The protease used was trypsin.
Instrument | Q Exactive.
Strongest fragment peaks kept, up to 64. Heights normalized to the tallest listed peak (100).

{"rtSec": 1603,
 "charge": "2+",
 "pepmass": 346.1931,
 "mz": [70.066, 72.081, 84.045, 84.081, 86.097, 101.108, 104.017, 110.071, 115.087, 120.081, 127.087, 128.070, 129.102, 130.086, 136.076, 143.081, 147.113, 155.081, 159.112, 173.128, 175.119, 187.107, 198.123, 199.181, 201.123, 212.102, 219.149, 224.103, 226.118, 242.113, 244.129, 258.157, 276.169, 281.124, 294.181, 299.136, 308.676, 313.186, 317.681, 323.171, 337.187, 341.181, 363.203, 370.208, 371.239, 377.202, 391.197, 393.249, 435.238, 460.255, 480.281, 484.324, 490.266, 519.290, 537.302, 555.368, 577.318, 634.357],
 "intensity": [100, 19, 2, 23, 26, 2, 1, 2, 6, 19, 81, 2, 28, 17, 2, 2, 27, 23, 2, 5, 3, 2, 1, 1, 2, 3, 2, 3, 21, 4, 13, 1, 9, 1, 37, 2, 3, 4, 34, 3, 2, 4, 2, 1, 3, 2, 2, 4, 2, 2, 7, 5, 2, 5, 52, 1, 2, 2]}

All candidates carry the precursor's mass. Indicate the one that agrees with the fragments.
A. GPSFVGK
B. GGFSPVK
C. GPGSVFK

Option C. Series b and y, matched ions: 6 for A, 3 for B and 10 for C.

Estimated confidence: confident, 99%
Labelled peaks: imm. P 70.066; imm. V 72.081; imm. K-NH3 84.081; imm. K 101.108; imm. F 120.081; a2 127.087; y1-H2O 129.102; y1-NH3 130.086; y1 147.113; b2 155.081; int SV-CO 159.112; int SV 187.107; b3 212.102; int PGS-H2O 224.103; int GSV-H2O 226.118; int PGS 242.113; int GSV 244.129; y2-H2O 276.169; b4-H2O 281.124; y2 294.181; b4 299.136; y6-H2O^2 308.676; y6^2 317.681; parent-H2O^2 337.187; int PGSV 341.181; int GSVF 391.197; y3 393.249; y4 480.281; y5-H2O 519.290; y5 537.302; y6 634.357